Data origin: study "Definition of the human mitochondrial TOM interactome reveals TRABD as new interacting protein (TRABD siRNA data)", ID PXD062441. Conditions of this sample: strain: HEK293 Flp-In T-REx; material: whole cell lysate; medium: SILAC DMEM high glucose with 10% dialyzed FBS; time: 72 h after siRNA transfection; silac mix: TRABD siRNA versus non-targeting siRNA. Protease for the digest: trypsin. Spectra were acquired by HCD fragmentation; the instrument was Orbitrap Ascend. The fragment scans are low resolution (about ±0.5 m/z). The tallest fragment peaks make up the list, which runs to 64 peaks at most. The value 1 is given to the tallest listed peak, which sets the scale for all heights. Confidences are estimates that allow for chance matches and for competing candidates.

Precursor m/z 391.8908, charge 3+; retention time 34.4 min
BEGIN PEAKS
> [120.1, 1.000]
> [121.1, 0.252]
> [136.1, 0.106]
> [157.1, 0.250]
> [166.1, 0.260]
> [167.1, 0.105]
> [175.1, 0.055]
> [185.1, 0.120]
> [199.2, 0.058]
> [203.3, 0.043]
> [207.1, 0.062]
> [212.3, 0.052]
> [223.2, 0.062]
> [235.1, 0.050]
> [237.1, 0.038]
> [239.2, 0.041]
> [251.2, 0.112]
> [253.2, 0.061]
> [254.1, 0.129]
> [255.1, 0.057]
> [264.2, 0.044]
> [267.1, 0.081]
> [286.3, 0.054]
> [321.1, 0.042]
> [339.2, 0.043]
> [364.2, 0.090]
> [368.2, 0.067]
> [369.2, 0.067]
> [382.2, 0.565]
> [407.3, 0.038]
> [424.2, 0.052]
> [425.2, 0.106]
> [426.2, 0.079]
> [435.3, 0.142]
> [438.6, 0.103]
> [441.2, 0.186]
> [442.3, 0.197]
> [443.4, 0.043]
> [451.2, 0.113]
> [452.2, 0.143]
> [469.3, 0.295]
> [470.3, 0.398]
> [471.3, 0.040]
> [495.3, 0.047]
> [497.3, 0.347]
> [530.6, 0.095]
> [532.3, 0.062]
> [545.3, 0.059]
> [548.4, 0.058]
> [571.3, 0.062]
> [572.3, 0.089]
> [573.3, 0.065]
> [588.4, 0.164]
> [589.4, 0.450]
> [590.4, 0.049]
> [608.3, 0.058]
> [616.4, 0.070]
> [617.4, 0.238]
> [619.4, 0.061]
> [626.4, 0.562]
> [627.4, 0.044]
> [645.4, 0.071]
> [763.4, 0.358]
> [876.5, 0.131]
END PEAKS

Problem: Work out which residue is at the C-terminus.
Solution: R = arginine.

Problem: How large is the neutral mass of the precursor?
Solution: Multiplying (m/z − 1.00728) by 3 gives a neutral mass of 1172.651 Da.

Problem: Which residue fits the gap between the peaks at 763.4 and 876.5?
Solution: That is a gap of 113.1, so it matches leucine or isoleucine (L/I) (residue mass 113.1).

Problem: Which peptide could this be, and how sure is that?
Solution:
1. LALLHEGTGPR(+10) (0.99)

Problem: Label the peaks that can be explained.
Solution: 157.1 a2, 185.1 y1 or b2, 264.2 y2-H2O, 382.2 y7^2, 438.6 y8^2, 497.3 y5, 530.6 y10^2, 548.4 b5, 608.3 y6-H2O, 626.4 y6, 627.4 y6 M+1, 763.4 y7, 876.5 y8

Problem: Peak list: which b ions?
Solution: b5.

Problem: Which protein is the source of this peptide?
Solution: Structural maintenance of chromosomes protein 3 (SMC3, Q9UQE7), residues 62 to 72.

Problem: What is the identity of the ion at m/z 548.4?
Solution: m/z 548.4, ion b5, the first 5 residues (LALLH), charge 1+.

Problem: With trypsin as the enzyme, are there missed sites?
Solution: None present.